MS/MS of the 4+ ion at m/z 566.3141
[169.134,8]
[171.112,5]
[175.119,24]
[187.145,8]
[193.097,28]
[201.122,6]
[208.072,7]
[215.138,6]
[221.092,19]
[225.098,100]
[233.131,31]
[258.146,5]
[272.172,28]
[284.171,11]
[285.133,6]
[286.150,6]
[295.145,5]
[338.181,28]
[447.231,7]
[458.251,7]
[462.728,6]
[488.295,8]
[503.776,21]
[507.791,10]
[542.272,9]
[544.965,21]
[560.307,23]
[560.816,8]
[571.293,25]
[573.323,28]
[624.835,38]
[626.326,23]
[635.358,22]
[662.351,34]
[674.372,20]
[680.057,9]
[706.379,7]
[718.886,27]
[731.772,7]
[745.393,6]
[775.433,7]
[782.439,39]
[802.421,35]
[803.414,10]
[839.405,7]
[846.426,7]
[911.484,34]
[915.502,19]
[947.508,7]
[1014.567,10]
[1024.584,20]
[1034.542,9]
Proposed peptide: SHISIRPSQLEVLK[+114.0429]EFHK (0.90)
Calculated mass: 2261.2280 Da | Precursor mass error: -0.3 ppm | Matched intensity: 38% | Backbone bonds with an ion: 8 of 17 | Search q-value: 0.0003 | Taxon: Mus musculus | Measured neutral mass: 2261.227 Da | Stretches of unproven order: S1-H2, S4-Q9, K14-F16, H17-K18
Fragment assignments: 225.098 (b2) | 284.171 (y2) | 338.181 (b3) | 458.251 (y6^2) | 503.776 (b9^2) | 507.791 (y7^2) | 542.272 (y4-H2O) | 560.307 (b10^2) | 624.835 (b11^2) | 674.372 (b12^2) | 680.057 (y16^3) | 802.421 (y5) | 915.502 (y6) | 1014.567 (y7)

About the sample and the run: Material from Mus musculus was analysed. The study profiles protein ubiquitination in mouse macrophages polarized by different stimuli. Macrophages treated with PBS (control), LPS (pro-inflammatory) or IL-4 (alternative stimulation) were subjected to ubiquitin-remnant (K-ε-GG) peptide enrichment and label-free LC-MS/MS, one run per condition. Proteolysis was carried out with trypsin. Data were collected with HCD fragmentation on Q Exactive.